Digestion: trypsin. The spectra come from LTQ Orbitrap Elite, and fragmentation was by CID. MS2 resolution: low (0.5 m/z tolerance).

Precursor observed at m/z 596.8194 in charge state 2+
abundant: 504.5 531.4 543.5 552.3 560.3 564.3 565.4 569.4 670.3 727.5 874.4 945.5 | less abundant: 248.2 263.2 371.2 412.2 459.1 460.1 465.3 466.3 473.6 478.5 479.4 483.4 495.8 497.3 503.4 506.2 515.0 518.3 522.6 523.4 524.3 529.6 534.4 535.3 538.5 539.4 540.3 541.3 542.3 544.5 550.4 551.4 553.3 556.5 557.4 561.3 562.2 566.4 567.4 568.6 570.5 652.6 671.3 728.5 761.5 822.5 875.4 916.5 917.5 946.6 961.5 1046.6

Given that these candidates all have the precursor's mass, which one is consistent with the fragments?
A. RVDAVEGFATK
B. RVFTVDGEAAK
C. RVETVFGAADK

The answer is A, RVDAVEGFATK. Matched ions (b and y): 14 for A, 3 for B and 3 for C.

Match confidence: 0.99
Fragment annotation:
y2: 248.2
b3: 371.2
y8^2+: 412.2
y4: 466.3
y5-NH3: 506.2
y5: 523.4
b5: 541.3
b7: 727.5
b7 isotope: 728.5
y8: 822.5
b8: 874.4
b8 isotope: 875.4
b9: 945.5
b9 isotope: 946.6
b10: 1046.6